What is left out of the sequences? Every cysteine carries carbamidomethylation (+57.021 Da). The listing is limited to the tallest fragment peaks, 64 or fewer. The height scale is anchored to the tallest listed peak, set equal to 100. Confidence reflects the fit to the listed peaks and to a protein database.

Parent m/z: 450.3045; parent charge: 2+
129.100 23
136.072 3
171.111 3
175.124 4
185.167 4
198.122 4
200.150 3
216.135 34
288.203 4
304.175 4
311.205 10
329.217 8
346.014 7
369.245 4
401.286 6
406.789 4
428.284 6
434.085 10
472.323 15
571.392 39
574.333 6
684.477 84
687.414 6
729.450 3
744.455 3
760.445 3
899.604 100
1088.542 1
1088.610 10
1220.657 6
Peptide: SKLVALIR [very high]
Mods: none | Elemental formula: C41H78N12O10 | Precursor mass error: -2.2 ppm | Backbone bonds with an ion: 6 of 7 | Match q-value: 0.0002 | Measured neutral mass: 898.594 Da | Order not shown by the fragments: I7-R8
Assignments: 171.111 = internal VA, 198.122 = b2-18, 216.135 = b2, 288.203 = y2, 311.205 = b3-18, 329.217 = b3, 401.286 = y3, 406.789 = y7^2, 428.284 = b4, 472.323 = y4, 571.392 = y5, 684.477 = y6, 899.604 = prec

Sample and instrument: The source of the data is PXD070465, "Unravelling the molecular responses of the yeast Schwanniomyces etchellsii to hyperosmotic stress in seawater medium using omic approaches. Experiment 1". Sample conditions: organism: Schwanniomyces etchellsii; strain: CECT 11406; material: yeast cells. The enzyme used for digestion was trypsin. For these measurements the instrument was TripleTOF 6600+.